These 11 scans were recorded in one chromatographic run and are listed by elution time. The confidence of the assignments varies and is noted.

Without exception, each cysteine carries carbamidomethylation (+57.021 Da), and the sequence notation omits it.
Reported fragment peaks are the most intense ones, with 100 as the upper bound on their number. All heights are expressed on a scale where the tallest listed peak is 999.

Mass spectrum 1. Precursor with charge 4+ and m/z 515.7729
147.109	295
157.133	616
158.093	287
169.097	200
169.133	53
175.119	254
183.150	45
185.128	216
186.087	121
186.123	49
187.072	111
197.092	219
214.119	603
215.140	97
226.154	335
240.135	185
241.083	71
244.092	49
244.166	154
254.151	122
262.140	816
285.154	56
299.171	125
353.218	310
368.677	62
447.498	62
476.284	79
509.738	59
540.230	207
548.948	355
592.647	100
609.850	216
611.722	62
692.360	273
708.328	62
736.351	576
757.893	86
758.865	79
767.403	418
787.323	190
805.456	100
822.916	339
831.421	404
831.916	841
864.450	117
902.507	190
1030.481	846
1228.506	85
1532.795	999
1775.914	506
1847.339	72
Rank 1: VNALEGEEPKKKPVYDDK as its M+1 isotope
Est. probability: 0.90
Other candidates: -
Molecular formula: C91H147N23O31 | Observed mass: 2059.062 Da (M+1 peak)
What each peak is: y2 +DK (262.140), y4 +YD (540.230), y6 +PV (736.351), y6^2 (368.677), y7 +K (864.450), y13 (1532.795), y14^2 +E (831.421), b2 +VN (214.119), b3 +A (285.154), y13-H2O^2 (757.893), y14-NH3^2 (822.916), b2-NH3 (197.092), a2 (186.123), NAL internal (299.171), y14^2 iso1 (831.916)

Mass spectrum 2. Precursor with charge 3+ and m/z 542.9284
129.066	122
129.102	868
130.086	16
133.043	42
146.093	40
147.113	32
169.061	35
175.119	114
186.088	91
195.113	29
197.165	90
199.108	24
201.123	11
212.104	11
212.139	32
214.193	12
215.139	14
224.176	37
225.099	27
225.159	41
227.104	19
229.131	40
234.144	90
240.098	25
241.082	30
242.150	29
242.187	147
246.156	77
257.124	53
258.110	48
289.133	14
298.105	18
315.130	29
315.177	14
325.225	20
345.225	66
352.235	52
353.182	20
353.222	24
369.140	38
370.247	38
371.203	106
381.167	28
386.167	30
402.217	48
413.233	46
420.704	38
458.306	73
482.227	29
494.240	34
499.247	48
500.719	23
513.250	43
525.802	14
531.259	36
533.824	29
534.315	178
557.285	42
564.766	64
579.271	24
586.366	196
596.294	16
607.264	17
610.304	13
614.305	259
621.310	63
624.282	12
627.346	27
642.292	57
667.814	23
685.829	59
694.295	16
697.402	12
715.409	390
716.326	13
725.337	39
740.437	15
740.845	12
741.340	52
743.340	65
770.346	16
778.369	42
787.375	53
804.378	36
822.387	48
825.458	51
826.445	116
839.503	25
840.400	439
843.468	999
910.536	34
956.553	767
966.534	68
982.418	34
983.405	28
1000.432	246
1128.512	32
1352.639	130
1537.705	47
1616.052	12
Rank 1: AGQELKCPEGWHSK
Est. probability: 0.99
Other candidates: -
Molecular formula: C70H107N21O22S | Mass error: +0.8 ppm | Observed mass: 1625.763 Da
What each peak is: y1 +K (147.113), y2 +S (234.144), y3 +H (371.203), y4 +W (557.285), y5 +G (614.305), y6 +E (743.340), y7 +P (840.400), y7^2 (420.704), y8 +C (1000.432), y8^2 (500.719), y9 +K (1128.512), y9^2 (564.766), y10^2 +L (621.310), y11^2 +E (685.829), y13^2 +GQ (778.369), b2 +AG (129.066), b3 +Q (257.124), b4 +E (386.167), b5 +L (499.247), b6 +K (627.346), b7 +C (787.375), b13^2 (740.845), y1-H2O (129.102), y1-NH3 (130.086), y5-H2O (596.294), y6-H2O (725.337), y7-H2O (822.387), y8-H2O (982.418), y8-NH3 (983.405), y11-H2O (1352.639), y12-NH3^2 (741.340), y13-H2O (1537.705), b3-NH3 (240.098), b4-NH3 (369.140), b5-NH3 (482.227), b7-NH3 (770.346), a3 (229.131), GQE internal (315.130), GWH internal (381.167), LKC internal (402.217), ELKC internal (531.259), PEGWH internal (607.264), PEGWHS internal (694.295), imm. C(cam) (133.043)

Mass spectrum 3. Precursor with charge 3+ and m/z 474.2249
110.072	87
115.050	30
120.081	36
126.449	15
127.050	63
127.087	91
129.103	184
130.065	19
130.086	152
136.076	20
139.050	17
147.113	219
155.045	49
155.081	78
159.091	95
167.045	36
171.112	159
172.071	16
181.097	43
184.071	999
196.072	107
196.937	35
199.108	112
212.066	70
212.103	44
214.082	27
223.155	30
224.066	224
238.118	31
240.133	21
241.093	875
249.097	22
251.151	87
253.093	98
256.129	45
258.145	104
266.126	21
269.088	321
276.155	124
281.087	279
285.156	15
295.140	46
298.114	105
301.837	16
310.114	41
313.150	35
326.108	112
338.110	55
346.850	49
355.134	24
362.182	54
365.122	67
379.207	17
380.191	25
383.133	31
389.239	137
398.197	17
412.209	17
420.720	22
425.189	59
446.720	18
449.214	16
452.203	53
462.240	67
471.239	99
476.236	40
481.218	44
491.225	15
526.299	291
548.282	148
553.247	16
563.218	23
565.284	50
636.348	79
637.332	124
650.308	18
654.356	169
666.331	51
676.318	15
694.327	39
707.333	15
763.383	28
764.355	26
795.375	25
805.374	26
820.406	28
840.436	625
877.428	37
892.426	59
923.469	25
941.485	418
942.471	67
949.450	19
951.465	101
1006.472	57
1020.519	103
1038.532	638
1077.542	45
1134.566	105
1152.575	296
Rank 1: GD(-18.01)GGGGPTWQHLEK
Est. probability: 0.85
Other candidates: -
Molecular formula: C62H89N19O20 | Mass error: -0.2 ppm | Observed mass: 1419.653 Da
What each peak is: y1 +K (147.113), y2 +E (276.155), y3 +L (389.239), y4 +H (526.299), y5 +Q (654.356), y6 +W (840.436), y6^2 (420.720), y7 +T (941.485), y7^2 (471.239), y8 +P (1038.532), y9^2 +G (548.282), y10 +G (1152.575), b2 +GD(-18.01) (155.045), b3 +G (212.066), b4 +G (269.088), b5 +G (326.108), b6 +G (383.133), y1-H2O (129.103), y1-NH3 (130.086), y2-H2O (258.145), y5-H2O (636.348), y5-NH3 (637.332), y6-NH3^2 (412.209), y7-H2O (923.469), y7-H2O^2 (462.240), y8-H2O (1020.519), y9-H2O (1077.542), y10-H2O (1134.566), b6-H2O (365.122), b8-H2O (563.218), a2 (127.050), a3 (184.071), a4 (241.093), a5 (298.114), a6 (355.134), GG internal (115.050), GP-CO internal (127.087), GP internal (155.081), PT-CO internal (171.112), GGG internal (172.071), PT-H2O internal (181.097), PT internal (199.108), GGP internal (212.103), HL-CO internal (223.155), GPT-H2O internal (238.118), HL internal (251.151), GPT internal (256.129), QH internal (266.126), GGPT internal (313.150), HLE-H2O internal (362.182), QHL internal (379.207), HLE internal (380.191), WQH internal (452.203), TWQH internal (553.247), WQHL internal (565.284), PTWQH internal (650.308), PTWQHL internal (763.383), imm. H (110.072), imm. W (159.091)

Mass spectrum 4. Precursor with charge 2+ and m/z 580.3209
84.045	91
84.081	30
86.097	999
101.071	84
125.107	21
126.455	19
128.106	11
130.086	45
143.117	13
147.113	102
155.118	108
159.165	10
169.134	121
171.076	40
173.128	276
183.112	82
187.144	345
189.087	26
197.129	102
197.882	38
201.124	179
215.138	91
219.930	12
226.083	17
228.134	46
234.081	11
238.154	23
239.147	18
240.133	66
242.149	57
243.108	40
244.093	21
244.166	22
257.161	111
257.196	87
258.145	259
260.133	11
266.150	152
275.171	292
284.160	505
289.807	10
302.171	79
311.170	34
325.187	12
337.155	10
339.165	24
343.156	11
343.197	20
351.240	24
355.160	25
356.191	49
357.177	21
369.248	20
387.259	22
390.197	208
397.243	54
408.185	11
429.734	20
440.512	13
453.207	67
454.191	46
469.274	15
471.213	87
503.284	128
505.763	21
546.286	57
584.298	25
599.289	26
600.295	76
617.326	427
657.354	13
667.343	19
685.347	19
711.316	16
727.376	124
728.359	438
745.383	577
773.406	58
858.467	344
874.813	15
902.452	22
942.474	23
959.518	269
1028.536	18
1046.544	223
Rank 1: LSTIQNLDQK
Est. probability: 0.99
Other candidates: -
Molecular formula: C49H86N14O18 | Mass error: +2.4 ppm | Observed mass: 1158.627 Da
What each peak is: y1 +K (147.113), y2 +Q (275.171), y3 +D (390.197), y4 +L (503.284), y5 +N (617.326), y6 +Q (745.383), y7 +I (858.467), y7^2 (429.734), y8 +T (959.518), y9 +S (1046.544), b2 +LS (201.124), b3 +T (302.171), b6 +IQN (657.354), y1-NH3 (130.086), y2-H2O (257.161), y2-NH3 (258.145), y5-NH3 (600.295), y6-H2O (727.376), y6-NH3 (728.359), y9-H2O (1028.536), b2-H2O (183.112), b3-H2O (284.160), b4-H2O (397.243), a2 (173.128), ST-H2O internal (171.076), TI-CO internal (187.144), ST internal (189.087), TI-H2O internal (197.129), TI internal (215.138), NL internal (228.134), IQ internal (242.149), QN internal (243.108), DQ internal (244.093), TIQ-H2O internal (325.187), TIQ internal (343.197), IQN internal (356.191), LDQ internal (357.177), IQNL internal (469.274), imm. Q-NH3 (84.045), imm. K-NH3 (84.081), imm. L/I (86.097), imm. Q (101.071)

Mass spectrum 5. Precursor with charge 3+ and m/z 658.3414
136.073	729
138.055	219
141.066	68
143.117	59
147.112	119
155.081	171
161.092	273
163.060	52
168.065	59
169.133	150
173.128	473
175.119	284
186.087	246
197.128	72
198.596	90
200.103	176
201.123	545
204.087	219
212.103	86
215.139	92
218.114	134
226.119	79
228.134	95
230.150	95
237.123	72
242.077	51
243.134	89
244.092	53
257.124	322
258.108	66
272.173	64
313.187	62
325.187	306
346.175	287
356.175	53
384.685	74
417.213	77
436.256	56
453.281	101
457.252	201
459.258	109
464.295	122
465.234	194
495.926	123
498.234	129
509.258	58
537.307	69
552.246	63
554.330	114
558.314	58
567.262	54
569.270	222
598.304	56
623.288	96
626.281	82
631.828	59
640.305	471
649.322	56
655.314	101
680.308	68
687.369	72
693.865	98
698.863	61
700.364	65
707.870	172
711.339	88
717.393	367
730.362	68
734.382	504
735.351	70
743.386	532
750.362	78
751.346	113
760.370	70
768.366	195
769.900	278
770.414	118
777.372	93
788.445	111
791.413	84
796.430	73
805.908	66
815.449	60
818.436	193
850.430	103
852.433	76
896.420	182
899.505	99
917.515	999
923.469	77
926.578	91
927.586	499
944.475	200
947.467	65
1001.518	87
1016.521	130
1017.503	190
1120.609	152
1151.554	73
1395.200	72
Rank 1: VTYTKPVQPTGAGNAAAGAGAA
Est. probability: 0.98
Other candidates: -
Molecular formula: C85H137N25O29 | Mass error: +0.5 ppm | Observed mass: 1972.002 Da
What each peak is: y2 +AA (161.092), y3 +G (218.114), y5 +GA (346.175), y6 +A (417.213), y10 (730.362), b2 +VT (201.123), b4 +YT (465.234), b8 (917.515), b8^2 (459.258), b10^2 +PT (558.314), b14^2 (707.870), b15^2 +A (743.386), y3-H2O (200.103), b8-H2O (899.505), b14-H2O^2 (698.863), b15-H2O^2 (734.382), b16-H2O^2 (769.900), b17-NH3^2 (805.908), a2 (173.128), GAG internal (186.087), NAA internal (257.124), PVQ internal (325.187), KPVQ internal (453.281), PTGAGN internal (498.234), imm. Y (136.073)

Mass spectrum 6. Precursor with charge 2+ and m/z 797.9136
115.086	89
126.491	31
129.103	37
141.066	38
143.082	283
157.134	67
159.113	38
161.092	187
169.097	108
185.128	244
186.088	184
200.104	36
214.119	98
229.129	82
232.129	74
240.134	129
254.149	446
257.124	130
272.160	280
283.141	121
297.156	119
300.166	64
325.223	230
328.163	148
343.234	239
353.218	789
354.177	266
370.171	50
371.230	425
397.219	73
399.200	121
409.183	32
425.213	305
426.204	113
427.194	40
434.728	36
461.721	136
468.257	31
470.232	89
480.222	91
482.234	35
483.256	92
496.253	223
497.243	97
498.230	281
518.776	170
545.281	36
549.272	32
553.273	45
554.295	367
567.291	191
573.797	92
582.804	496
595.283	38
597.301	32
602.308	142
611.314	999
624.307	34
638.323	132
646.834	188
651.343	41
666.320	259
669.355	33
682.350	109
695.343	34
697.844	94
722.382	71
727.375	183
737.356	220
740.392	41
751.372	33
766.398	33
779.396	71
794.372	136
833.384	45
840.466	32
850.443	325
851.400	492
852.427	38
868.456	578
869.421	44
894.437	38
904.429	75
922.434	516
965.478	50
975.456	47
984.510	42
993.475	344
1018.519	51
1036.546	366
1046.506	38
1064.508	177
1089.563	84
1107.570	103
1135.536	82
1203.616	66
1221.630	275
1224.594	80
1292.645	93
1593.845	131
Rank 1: LASVPSGGAGAPAAGGAAAAA
Est. probability: 0.99
Other candidates: -
Molecular formula: C67H111N21O24 | Mass error: +1.0 ppm | Observed mass: 1593.813 Da
What each peak is: y2 +AA (161.092), y3 +A (232.129), y10 (727.375), y17 (1224.594), b2 +LA (185.128), b3 +S (272.160), b4 +V (371.230), b8 (669.355), b9 +A (740.392), b11 +GA (868.456), b13 +PA (1036.546), b14 +A (1107.570), b16 +GG (1221.630), b17 +A (1292.645), y2-H2O (143.082), y3-H2O (214.119), b3-H2O (254.149), b4-H2O (353.218), b8-H2O (651.343), b9-H2O (722.382), b10-H2O (779.396), b11-H2O (850.443), b13-H2O (1018.519), b14-H2O (1089.563), b16-H2O (1203.616), a2 (157.134), a4 (343.234), GGA internal (186.088), AGA internal (200.104), APA internal (240.134), GAGA internal (257.124), AGAP internal (297.156), PAAGG internal (354.177), PSGGA internal (370.171), PAAGGA internal (425.213), PSGGAG internal (427.194)

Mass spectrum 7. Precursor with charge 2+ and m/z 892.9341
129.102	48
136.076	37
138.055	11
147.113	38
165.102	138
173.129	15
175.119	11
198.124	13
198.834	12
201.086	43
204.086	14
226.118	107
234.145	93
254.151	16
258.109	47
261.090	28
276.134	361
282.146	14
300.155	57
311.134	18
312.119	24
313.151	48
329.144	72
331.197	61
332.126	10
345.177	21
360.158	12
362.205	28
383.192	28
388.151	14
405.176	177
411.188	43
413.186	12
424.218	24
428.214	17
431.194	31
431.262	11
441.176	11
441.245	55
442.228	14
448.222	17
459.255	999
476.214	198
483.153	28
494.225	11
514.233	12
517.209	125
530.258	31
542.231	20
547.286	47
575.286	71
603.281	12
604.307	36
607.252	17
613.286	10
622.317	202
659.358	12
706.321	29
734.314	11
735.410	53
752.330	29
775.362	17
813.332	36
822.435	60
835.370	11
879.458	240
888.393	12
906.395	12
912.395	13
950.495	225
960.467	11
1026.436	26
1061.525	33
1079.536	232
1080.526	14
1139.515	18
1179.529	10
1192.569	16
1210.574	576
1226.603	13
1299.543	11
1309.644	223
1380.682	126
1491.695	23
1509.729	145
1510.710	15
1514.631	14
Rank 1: FQEAVMEAGSLYPQSK
Est. probability: 0.99
Other candidates: -
Molecular formula: C79H121N19O26S | Mass error: +4.8 ppm | Observed mass: 1783.854 Da
What each peak is: y1 +K (147.113), y2 +S (234.145), y3 +Q (362.205), y4 +P (459.255), y5 +Y (622.317), y6 +L (735.410), y7 +S (822.435), y8 +G (879.458), y9 +A (950.495), y10 +E (1079.536), y11 +M (1210.574), y12 +V (1309.644), y13 +A (1380.682), y14 +E (1509.729), b2 +FQ (276.134), b3 +E (405.176), b4 +A (476.214), b5 +V (575.286), b6 +M (706.321), b7 +E (835.370), b8 +A (906.395), y1-H2O (129.102), y3-NH3 (345.177), y4-H2O (441.245), y4-NH3 (442.228), y5-H2O (604.307), y10-H2O (1061.525), y11-H2O (1192.569), b3-NH3 (388.151), b8-H2O (888.393), a4 (448.222), a5 (547.286), PQ-CO internal (198.124), EA internal (201.086), PQ internal (226.118), QE internal (258.109), ME internal (261.090), EAV-H2O internal (282.146), EAV internal (300.155), QEA-H2O internal (311.134), PQS internal (313.151), QEA internal (329.144), MEA internal (332.126), VME internal (360.158), QEAV internal (428.214), EAVM internal (431.194), imm. Y (136.076)

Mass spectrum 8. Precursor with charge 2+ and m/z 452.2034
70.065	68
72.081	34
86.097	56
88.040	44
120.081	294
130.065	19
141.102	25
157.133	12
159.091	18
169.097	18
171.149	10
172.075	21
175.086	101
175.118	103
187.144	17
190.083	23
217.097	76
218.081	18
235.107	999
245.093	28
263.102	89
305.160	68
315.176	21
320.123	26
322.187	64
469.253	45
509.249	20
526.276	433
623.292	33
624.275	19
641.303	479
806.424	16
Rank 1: DFDGFFR
Est. probability: 0.99
Other candidates: -
Molecular formula: C43H54N10O12 | Mass error: -0.0 ppm | Observed mass: 902.392 Da
What each peak is: y1 +R (175.118), y2 +F (322.187), y3 +F (469.253), y4 +G (526.276), y5 +D (641.303), b2 +DF (263.102), y2-NH3 (305.160), y4-NH3 (509.249), y5-H2O (623.292), y5-NH3 (624.275), b2-H2O (245.093), a1 (88.040), a2 (235.107), FDG internal (320.123), imm. F (120.081)

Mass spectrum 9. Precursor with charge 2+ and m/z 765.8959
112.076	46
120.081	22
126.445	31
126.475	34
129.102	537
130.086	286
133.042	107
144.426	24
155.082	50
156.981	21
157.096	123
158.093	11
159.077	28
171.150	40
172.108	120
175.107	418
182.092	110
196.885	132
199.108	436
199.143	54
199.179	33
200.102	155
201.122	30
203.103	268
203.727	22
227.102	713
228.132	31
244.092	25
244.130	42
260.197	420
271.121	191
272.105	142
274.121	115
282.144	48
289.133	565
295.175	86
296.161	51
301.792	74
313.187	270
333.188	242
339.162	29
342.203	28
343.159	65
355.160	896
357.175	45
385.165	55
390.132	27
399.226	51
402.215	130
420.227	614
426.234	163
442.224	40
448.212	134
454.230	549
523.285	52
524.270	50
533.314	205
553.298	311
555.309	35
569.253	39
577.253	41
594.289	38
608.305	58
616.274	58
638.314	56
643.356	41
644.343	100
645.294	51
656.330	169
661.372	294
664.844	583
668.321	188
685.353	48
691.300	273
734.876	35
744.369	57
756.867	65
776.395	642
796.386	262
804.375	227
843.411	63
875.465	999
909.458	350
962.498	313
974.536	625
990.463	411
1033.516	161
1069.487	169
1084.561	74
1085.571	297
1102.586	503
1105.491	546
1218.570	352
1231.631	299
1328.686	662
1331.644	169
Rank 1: TTPEQVVDQICKL
Est. probability: 0.99
Other candidates: -
Molecular formula: C65H111N17O23S | Mass error: +0.9 ppm | Observed mass: 1529.777 Da
What each peak is: y2 +KL (260.197), y3 +C (420.227), y4 +I (533.314), y5 +Q (661.372), y6 +D (776.395), y7 +V (875.465), y8 +V (974.536), y9 +Q (1102.586), y10 +E (1231.631), y11 +P (1328.686), y11^2 (664.844), b2 +TT (203.103), b6 (656.330), y3-H2O (402.215), y5-NH3 (644.343), y9-NH3 (1085.571), b3-H2O (282.144), b6-H2O (638.314), a2 (175.107), VDQ internal (343.159), PEQ internal (355.160), EQV internal (357.175), PEQV internal (454.230), PEQVV internal (553.298), PEQVVD internal (668.321), imm. C(cam) (133.042)

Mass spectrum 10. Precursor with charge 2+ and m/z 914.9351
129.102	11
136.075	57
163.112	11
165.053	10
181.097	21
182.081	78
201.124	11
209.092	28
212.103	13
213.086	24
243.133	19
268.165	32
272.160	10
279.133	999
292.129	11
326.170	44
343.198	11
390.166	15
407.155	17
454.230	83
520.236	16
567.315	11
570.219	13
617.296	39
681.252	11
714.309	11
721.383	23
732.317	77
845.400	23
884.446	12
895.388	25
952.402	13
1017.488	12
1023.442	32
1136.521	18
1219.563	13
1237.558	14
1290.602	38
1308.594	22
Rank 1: ATLPDLQYDYGALEPY
Est. probability: 0.90
Other candidates: -
Molecular formula: C85H121N17O28 | Mass error: -0.6 ppm | Observed mass: 1827.856 Da
What each peak is: y1 +Y (182.081), y2 +P (279.133), b9 (1017.488), y3-H2O (390.166), b3-H2O (268.165), b7-H2O (721.383), b8-H2O (884.446), b11-H2O (1219.563), b12-H2O (1290.602), PD internal (213.086), LE internal (243.133), QY internal (292.129), LPD internal (326.170), QYD internal (407.155), PDLQ internal (454.230), DLQY internal (520.236), QYDY internal (570.219), PDLQY internal (617.296), PDLQYD internal (732.317), imm. Y (136.075)

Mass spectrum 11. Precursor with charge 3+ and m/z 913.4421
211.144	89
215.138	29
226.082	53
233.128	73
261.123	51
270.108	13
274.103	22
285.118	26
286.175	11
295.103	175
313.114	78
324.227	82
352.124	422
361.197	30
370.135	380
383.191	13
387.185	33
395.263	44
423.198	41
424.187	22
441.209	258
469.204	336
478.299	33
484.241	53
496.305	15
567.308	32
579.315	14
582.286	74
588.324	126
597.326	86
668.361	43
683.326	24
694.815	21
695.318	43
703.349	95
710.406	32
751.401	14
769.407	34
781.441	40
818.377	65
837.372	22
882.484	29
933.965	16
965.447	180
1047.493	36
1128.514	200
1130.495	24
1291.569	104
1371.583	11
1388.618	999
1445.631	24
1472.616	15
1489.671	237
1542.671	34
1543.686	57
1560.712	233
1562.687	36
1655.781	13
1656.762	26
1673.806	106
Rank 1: AN(-17.03)GSGVLTGDPILATPYYFDDNLWR
Est. probability: 0.70
Other candidates: -
Observed mass: 2737.304 Da
What each peak is: y2 +WR (361.197), y4 +NL (588.324), y5 +D (703.349), y6 +D (818.377), y7 +F (965.447), y8 +Y (1128.514), y9 +Y (1291.569), y10 +P (1388.618), y10^2 (694.815), y11 +T (1489.671), y12 +A (1560.712), y13 +L (1673.806), b3 +AN(-17.03)G (226.082), b4 +S (313.114), b5 +G (370.135), b6 +V (469.204), b7 +L (582.286), y12-NH3 (1543.686), y13-H2O (1655.781), y13-NH3 (1656.762), b4-H2O (295.103), b5-H2O (352.124), b10-H2O (837.372), a4 (285.118), a6 (441.209), PI internal (211.144), LT internal (215.138), PY-CO internal (233.128), PY internal (261.123), GDP internal (270.108), TGD internal (274.103), LAT internal (286.175), PIL internal (324.227), GDPI internal (383.191), LTGD internal (387.185), PILA internal (395.263), PYY internal (424.187)

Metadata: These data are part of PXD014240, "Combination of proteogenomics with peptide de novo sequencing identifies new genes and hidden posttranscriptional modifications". Taxon: Sordaria macrospora. Proteogenomics study refining the genome annotation of the model fungus Sordaria macrospora by combining database searches, six-frame translation and de novo peptide sequencing. Wild-type mycelium was grown in different media (BMM, CM, SWG) and for different times (2 to 7 days) to cover developmental and physiological states, including detection of A-to-I RNA editing events. Conditions of this sample: strain: R19027 (wild type); genotype: wild type; genome: PRJNA391581; material: mycelium; time: 7 days; medium: BMM liquid medium; method: trypsin digestion, pH 8. Digestion enzyme: trypsin.